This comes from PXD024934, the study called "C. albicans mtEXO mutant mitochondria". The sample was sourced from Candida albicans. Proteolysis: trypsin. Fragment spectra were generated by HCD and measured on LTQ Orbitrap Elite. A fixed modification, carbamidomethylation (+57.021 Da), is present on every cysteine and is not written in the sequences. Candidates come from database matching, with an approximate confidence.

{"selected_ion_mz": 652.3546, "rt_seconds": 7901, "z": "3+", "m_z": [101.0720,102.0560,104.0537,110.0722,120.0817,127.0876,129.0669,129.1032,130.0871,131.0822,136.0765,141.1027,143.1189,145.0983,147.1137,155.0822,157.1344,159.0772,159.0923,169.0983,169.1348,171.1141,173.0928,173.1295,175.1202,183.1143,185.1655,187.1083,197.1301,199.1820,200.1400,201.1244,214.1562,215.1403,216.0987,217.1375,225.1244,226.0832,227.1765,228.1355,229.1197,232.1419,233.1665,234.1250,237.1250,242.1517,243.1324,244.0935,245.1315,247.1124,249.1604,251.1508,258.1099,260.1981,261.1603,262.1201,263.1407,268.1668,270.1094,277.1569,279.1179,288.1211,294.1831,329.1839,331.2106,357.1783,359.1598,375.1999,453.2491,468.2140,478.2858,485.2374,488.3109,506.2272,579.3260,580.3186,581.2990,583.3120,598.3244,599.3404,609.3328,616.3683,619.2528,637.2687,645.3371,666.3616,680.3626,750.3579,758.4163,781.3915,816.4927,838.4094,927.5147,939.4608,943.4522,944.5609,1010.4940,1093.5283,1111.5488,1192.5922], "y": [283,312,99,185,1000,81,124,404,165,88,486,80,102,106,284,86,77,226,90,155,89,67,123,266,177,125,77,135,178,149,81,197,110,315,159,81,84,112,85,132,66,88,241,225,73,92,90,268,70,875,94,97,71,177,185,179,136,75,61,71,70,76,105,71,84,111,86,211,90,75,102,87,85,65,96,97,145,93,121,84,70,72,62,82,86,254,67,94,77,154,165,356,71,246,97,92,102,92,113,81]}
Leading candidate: QIENLVNEAQSLQLDLK (prob. 99%)
Elemental formula: C84H143N23O30
Mass error: +2.5 ppm
Intensity explained: 20%
Protein match: Protein transport protein SSO2 (SSO2, Q59YF0)
Organism: Candida albicans
Order taken from the database: Q1-I2, E3-N4, V6-Q10, S11-L12, L14-D15
Peak identities:
ion	m/z
y1-H2O+	129.10
immonium E	102.06
y1+	147.11
a1+	101.07
y2+	260.20
y7+	816.49
y1-NH3+	130.09
b5-NH3+	581.30
b5+	598.32
a2+	214.16
b5-H2O+	580.32
b2+	242.15
b4+	485.24
y4+	488.31
b2-NH3+	225.12
y5-NH3+	599.34
b4-NH3+	468.21
y5+	616.37
y8-NH3+	927.51
b6-NH3+	680.36